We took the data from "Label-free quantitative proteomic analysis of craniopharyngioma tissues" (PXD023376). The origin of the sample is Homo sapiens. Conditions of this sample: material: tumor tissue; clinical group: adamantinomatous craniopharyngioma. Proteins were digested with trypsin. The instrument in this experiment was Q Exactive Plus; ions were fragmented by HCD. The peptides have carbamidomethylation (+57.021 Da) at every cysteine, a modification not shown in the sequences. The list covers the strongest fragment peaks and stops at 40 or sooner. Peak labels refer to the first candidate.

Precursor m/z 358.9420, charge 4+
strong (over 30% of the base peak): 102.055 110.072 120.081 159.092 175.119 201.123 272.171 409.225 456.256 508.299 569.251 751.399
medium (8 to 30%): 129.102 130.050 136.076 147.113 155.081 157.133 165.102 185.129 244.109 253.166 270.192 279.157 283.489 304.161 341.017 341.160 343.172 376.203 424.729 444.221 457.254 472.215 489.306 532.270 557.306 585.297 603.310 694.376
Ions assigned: y2 at 272.17, y1 at 175.12, y6 at 751.40, b4 at 456.26, immonium W at 159.09, y4 at 508.30, immonium E at 102.06, immonium H at 110.07, b2-17 at 253.17, y7(2+) at 424.73, y7(3+) at 283.49, internal REGE at 472.22, b5 at 585.30, y6(2+) at 376.20, internal GW at 244.11, internal PGW at 341.16, a5 at 557.31, b2 at 270.19, y5 at 694.38, internal PG at 155.08, internal REG at 343.17
Candidates:
1) LREGEPGWVHPR (confident, 99%)
Formula: C64H97N21O17 | Precursor error: +1.2 ppm | Bonds covered: 8 of 11 | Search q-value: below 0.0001 | Protein match: Galactosylgalactosylxylosylprotein 3-beta-glucuronosyltransferase 3 (B3GAT3, O94766) | Position in protein: 145-156 | Taxon: Homo sapiens | Measured neutral mass: 1431.739 Da | Stretches of unproven order: L1-R2, E3-G4, V9-H10